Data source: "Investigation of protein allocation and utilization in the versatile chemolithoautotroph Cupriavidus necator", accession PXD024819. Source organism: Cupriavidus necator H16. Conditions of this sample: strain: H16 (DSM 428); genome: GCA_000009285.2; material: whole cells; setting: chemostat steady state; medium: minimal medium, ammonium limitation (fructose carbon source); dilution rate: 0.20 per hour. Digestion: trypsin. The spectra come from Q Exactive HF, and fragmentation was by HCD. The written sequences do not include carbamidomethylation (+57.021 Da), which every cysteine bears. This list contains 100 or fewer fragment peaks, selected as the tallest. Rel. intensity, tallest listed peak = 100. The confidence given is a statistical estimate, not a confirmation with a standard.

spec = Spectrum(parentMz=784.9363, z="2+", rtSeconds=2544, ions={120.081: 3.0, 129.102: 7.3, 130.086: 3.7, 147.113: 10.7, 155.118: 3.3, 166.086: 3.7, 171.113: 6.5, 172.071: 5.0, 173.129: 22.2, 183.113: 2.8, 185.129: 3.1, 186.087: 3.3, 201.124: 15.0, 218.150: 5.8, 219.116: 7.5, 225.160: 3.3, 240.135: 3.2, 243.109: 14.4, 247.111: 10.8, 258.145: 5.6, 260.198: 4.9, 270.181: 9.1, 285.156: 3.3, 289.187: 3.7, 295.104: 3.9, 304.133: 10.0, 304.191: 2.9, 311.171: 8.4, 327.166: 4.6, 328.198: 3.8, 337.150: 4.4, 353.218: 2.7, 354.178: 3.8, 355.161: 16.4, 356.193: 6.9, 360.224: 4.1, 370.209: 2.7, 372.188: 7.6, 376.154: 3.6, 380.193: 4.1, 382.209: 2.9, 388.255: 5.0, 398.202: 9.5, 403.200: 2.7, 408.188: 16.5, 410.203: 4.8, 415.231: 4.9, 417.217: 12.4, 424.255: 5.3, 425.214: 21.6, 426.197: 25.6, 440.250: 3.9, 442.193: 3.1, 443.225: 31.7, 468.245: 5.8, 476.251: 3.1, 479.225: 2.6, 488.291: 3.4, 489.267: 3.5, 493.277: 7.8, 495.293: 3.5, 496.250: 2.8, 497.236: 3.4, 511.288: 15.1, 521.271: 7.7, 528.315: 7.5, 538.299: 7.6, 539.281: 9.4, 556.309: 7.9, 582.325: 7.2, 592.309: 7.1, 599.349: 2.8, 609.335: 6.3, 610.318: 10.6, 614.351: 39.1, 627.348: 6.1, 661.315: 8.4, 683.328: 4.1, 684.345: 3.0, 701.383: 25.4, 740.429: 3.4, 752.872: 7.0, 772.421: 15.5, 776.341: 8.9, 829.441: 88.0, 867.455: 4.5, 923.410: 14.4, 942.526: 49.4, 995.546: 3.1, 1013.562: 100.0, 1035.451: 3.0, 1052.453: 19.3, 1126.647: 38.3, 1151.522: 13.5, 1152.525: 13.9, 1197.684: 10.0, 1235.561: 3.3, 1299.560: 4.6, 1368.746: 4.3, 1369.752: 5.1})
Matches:
1) SLGNAIALGASPEQIK - confident
Modified residues: none
Molecular formula: C68H117N19O23
Theoretical neutral mass: 1567.8570 Da
Mass error: +0.7 ppm
Bonds covered: 13 of 15
Residues whose order the peaks leave open: S1-L2, P12-E13
Annotated peaks: 129.102 is y1-H2O; 130.086 is y1-NH3; 147.113 is y1; 172.071 is GN internal; 173.129 is a2; 183.113 is b2-H2O; 185.129 is AI internal; 186.087 is NA internal; 201.124 is b2; 240.135 is b3-H2O; 243.109 is GNA internal; 258.145 is b3; 260.198 is y2; 285.156 is LGN internal; 354.178 is b4-H2O; 355.161 is b4-NH3; 356.193 is LGNA internal; 370.209 is NAIA internal; 372.188 is b4; 388.255 is y3; 415.231 is a5; 425.214 is b5-H2O; 426.197 is b5-NH3; 442.193 is SPEQ internal; 443.225 is b5; 468.245 is PEQI internal; 528.315 is a6; 538.299 is b6-H2O; 539.281 is b6-NH3; 556.309 is b6; 599.349 is y12++; 609.335 is b7-H2O; 610.318 is b7-NH3; 614.351 is y5; 627.348 is b7; 701.383 is y6; 740.429 is b8; 772.421 is y7; 829.441 is y8; 942.526 is y9; 995.546 is y10-H2O; 1013.562 is y10; 1126.647 is y11; 1197.684 is y12; 1368.746 is y14; 1369.752 is y14 13C
Likely co-fragmented peptide: IGVM[Oxidation]VEFDGDEAAAK [z=2] - 171.113 is b2; 218.150 is y2; 270.181 is b3; 289.187 is y3; 360.224 is y4; 417.217 is b4; 489.267 is y5; 661.315 is y7; 776.341 is y8; 923.410 is y9; 1052.453 is y10; 1151.522 is y11